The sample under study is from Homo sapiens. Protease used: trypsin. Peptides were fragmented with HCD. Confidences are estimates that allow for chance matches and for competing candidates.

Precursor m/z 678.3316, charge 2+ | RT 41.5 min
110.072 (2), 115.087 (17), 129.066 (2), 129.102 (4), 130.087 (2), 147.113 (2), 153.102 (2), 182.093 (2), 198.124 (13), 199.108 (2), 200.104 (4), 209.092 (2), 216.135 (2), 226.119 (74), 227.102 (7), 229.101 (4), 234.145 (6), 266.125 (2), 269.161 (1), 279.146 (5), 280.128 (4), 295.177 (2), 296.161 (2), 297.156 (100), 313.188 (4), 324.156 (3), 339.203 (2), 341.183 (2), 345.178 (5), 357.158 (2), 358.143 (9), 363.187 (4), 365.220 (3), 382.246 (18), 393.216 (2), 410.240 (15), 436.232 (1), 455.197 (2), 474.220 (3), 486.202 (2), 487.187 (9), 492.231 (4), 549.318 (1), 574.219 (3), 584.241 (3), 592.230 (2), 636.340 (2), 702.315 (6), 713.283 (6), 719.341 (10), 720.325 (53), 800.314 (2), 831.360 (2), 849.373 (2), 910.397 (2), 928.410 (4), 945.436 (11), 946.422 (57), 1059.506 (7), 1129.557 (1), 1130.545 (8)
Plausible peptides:
- PQALPEPMQ(+0.98)ESK | 0.99
Modified residues: deamidation on Q9 | Error: +3.5 ppm | Matched intensity: 86% | Protein: Chromogranin-A (CHGA, P10645) | Protein's organism: Homo sapiens | Stretches of unproven order: P1-Q2, P7-M8
Peak annotations: 129.102: y_1-H2O; 130.087: y_1-NH3; 147.113: y_1; 198.124: a_2; 199.108: PE-CO internal; 200.104: QA internal; 209.092: b_2-NH3; 216.135: y_2-H2O; 226.119: b_2; 227.102: PE internal; 229.101: PM internal; 234.145: y_2; 269.161: a_3; 279.146: b_3-H2O; 280.128: b_3-NH3; 297.156: b_3; 313.188: QAL internal; 324.156: PEP internal; 345.178: y_3-H2O; 358.143: EPM internal; 363.187: y_3; 382.246: a_4; 393.216: b_4-NH3; 410.240: b_4; 455.197: PEPM internal; 474.220: y_4-H2O; 487.187: EPMQ(+0.98) internal; 492.231: y_4; 574.219: PMQ(+0.98)ES internal; 584.241: PEPMQ(+0.98) internal; 636.340: b_6; 702.315: y_6-H2O; 713.283: PEPMQ(+0.98)E internal; 720.325: y_6; 831.360: y_7-H2O; 849.373: y_7; 928.410: y_8-H2O; 946.422: y_8; 1059.506: y_9; 1130.545: y_10